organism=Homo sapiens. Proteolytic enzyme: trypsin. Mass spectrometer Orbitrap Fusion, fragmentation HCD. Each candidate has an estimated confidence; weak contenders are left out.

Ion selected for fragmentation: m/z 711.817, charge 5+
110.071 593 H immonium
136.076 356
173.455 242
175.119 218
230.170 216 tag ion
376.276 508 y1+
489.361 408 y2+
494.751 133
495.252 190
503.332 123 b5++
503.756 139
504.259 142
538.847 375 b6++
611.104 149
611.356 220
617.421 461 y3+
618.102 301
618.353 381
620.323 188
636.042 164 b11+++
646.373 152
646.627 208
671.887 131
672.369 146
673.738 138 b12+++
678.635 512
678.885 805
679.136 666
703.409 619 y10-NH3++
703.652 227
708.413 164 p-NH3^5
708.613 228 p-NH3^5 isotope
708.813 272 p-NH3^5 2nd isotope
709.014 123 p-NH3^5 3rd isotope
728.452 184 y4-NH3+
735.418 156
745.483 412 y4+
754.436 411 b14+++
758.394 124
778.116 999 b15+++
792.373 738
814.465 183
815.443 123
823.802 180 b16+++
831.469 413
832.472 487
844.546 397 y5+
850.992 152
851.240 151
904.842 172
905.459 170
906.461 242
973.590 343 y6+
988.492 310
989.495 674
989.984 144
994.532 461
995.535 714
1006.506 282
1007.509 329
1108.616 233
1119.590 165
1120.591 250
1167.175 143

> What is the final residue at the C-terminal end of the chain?
K (lysine).

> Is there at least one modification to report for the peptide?
Yes, list a TMT 6/10/11-plex tag on the N-terminus, a TMT 6/10/11-plex tag on K2, a TMT 6/10/11-plex tag on K11 and a TMT 6/10/11-plex tag on K23.

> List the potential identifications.
[TMT6plex]-LK[TMT6plex]ASFAPMEDK[TMT6plex]LNQAHLEVQQLK[TMT6plex]
Estimated confidence: 0.99